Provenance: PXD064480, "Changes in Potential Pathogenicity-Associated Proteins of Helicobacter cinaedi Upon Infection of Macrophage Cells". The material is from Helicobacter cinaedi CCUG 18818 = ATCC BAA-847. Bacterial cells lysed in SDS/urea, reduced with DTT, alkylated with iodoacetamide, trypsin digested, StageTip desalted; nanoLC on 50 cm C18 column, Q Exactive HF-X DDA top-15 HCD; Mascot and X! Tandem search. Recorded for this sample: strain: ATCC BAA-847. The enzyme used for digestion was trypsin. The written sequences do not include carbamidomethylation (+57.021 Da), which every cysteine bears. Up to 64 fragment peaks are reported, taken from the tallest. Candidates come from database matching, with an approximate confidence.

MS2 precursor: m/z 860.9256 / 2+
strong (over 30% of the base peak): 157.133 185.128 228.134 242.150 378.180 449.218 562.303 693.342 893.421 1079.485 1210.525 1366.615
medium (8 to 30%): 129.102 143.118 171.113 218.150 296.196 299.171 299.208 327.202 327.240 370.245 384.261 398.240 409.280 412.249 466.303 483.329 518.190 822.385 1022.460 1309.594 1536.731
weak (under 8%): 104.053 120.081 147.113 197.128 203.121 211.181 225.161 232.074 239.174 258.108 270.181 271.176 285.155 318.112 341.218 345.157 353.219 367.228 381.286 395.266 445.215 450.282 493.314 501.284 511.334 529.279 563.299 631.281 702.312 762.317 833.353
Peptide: AIGLGVMGEAEMLACAK (confidence 99%)
Elemental formula: C72H125N19O23S3; Mass error: +0.5 ppm; Matched intensity: 72%; Cleavages seen: 15 of 16; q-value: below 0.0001
Peak assignments: 104.053 imm(M) | 129.102 y1-H2O | 143.118 IG-CO internal | 147.113 y1 | 157.133 a2 | 171.113 IG internal | 185.128 b2 | 218.150 y2 | 228.134 GLG internal | 232.074 AC internal | 242.150 b3 | 258.108 GEA internal | 270.181 LGV internal | 318.112 MGE internal | 327.202 GLGV internal | 341.218 IGLG internal | 345.157 LAC internal | 378.180 y3 | 445.215 AEML internal | 449.218 y4 | 493.314 b6-H2O | 562.303 y5 | 693.342 y6 | 822.385 y7 | 893.421 y8 | 1022.460 y9 | 1079.485 y10 | 1210.525 y11 | 1309.594 y12 | 1366.615 y13 | 1536.731 y15